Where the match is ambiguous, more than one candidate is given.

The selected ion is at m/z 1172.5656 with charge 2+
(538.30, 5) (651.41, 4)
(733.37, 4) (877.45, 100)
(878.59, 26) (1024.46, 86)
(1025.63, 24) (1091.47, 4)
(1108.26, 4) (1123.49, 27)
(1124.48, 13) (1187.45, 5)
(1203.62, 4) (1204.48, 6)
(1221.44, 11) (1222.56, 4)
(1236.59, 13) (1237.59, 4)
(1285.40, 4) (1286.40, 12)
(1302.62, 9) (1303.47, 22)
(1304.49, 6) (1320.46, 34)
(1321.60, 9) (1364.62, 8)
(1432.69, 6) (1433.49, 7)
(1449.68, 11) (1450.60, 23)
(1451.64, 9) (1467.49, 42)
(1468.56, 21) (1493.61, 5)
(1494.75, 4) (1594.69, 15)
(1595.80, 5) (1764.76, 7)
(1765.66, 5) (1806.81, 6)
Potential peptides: {"GNYNMGLTEQIVFPEIDFEK": "99%"}
Formula: C106H158N24O34S
Theoretical neutral mass: 2343.1093 Da
Precursor mass error: +3.1 ppm
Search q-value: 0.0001
Neutral mass: 2343.117 Da
Order not fixed by the main ion series: G1-M5, G6-L7, P14-E15, D17-K20
Fragment matches:
538.30 → y4
651.41 → y5
733.37 → b7-NH3
877.45 → y7
878.59 → y7 13C
1024.46 → y8
1025.63 → y8 13C
1091.47 → b10-NH3
1108.26 → b10
1123.49 → y9
1124.48 → y9 13C
1203.62 → b11-H2O
1204.48 → b11-NH3
1221.44 → b11
1222.56 → b11 13C
1236.59 → y10
1237.59 → y10 13C
1302.62 → b12-H2O
1303.47 → b12-NH3
1304.49 → b12-NH3 13C
1320.46 → b12
1321.60 → b12 13C
1364.62 → y11
1449.68 → b13-H2O
1450.60 → b13-NH3
1451.64 → b13-NH3 13C
1467.49 → b13
1468.56 → b13 13C
1493.61 → y12
1494.75 → y12 13C
1594.69 → y13
1595.80 → y13 13C
1764.76 → y15
1765.66 → y15 13C
1806.81 → b16

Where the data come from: The study's record names Bathymodiolus thermophilus and Bathymodiolus azoricus. Conditions of this sample: material: gill tissue. Protein cleavage by trypsin. Expect fragment mass errors of up to 0.5 m/z.